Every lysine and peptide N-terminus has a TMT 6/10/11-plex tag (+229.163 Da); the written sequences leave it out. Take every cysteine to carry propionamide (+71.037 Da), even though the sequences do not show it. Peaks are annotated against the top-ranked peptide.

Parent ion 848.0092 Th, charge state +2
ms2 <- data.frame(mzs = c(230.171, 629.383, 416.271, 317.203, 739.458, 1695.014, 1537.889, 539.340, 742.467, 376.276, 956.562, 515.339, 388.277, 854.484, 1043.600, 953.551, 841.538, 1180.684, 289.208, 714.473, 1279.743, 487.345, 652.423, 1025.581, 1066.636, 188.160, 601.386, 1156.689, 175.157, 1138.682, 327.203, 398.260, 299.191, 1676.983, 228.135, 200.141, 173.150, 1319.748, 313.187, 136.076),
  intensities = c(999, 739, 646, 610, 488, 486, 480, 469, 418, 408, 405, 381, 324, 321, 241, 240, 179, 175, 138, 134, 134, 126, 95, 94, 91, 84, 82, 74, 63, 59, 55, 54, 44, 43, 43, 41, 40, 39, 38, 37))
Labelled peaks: 136.08 [imm(Y)], 200.14 [internal-NL-CO], 228.14 [internal-NL], 230.17 [intact tag], 289.21 [a1], 313.19 [internal-VVN], 317.20 [b1], 327.20 [internal-VNL], 376.28 [y1], 388.28 [a2], 398.26 [b2-H2O], 416.27 [b2], 487.35 [a3], 515.34 [b3], 539.34 [y2], 601.39 [a4], 629.38 [b4], 652.42 [y3], 714.47 [a5], 739.46 [y4], 742.47 [b5], 841.54 [b6], 854.48 [y5], 953.55 [y6], 956.56 [b7], 1025.58 [b8-H2O], 1043.60 [b8], 1066.64 [y7], 1156.69 [b9], 1180.68 [y8], 1279.74 [y9], 1319.75 [b10], 1695.01 [precursor]
First choice: SVVNLVDSIYK (99%)
Modifications: only the fixed ones
Calculated mass: 1694.0020 Da
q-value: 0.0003
Source protein: Disintegrin and metalloproteinase domain-containing protein 23 (Adam23, Q9R1V7)
Taxon: Mus musculus
Measured neutral mass: 1694.004 Da
Order not shown by the fragments: none

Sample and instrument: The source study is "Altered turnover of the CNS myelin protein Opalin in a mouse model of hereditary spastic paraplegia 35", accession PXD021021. Organism of origin: Mus musculus. Recorded for this sample: material: brain myelin; mixed conditions: wild type and FA2H knockout at 6, 13 and 17 months. The proteins underwent trypsin digestion. Instrument = LTQ Orbitrap Velos. Fragment peaks have been charge-reduced to 1+ wherever their charge could be determined.